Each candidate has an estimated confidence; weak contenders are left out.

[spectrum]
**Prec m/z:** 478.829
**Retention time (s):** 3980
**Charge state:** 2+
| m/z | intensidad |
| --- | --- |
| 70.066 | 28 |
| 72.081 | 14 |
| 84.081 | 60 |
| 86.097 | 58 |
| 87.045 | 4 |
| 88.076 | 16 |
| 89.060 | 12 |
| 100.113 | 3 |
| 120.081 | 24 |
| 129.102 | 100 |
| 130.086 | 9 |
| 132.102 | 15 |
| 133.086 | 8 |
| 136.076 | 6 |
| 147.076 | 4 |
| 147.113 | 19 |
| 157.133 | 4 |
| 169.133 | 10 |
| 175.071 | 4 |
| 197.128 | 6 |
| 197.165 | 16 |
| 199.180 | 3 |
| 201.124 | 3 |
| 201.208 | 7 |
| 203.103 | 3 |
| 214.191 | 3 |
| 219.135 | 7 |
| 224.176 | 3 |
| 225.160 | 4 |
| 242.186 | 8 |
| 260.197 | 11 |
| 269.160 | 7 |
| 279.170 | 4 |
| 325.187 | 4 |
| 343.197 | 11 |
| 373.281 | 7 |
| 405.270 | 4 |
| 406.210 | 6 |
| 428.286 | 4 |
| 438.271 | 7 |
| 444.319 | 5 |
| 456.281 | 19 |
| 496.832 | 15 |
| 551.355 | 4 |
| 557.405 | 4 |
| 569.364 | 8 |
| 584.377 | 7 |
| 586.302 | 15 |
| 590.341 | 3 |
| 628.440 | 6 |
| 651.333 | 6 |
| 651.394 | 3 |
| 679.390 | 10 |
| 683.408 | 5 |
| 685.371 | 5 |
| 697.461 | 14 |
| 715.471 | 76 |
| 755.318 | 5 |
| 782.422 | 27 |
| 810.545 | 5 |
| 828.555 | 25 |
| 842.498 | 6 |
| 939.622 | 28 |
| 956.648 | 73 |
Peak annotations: 147.113 [y1] | 260.197 [y2] | 373.281 [y3] | 444.319 [y4] | 557.405 [y5] | 628.440 [y6] | 715.471 [y7] | 828.555 [y8] | 242.186 [b2] | 584.377 [b6] | 697.461 [b7] | 810.545 [b8] | 129.102 [y1-H2O] | 130.086 [y1-NH3] | 224.176 [b2-H2O] | 225.160 [b2-NH3] | 214.191 [a2] | 956.648 [precursor] | 343.197 [int SALA] | 84.081 [immonium K-NH3] | 86.097 [immonium L/I]
Peptide call: KISALALLK, 0.99
Mods: none; Formula: C45H85N11O11; Explained intensity: 57%; Bond coverage: 8 of 8; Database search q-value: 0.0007; Protein: COP9 signalosome complex subunit 5 (COPS5, Q92905); Location: 56-64; Protein's organism: Homo sapiens; Observed mass: 955.643 Da; Order not shown by the fragments: none

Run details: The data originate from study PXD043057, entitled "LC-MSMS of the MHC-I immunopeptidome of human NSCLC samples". Taxon: Homo sapiens. The sample: material: lung tumor tissue; clinical group: non-small cell lung carcinoma; extract: MHC class I immunoprecipitation (W6/32), eluted peptides. These peptides were analyzed without prior protease digestion. Spectrometer: orbitrap.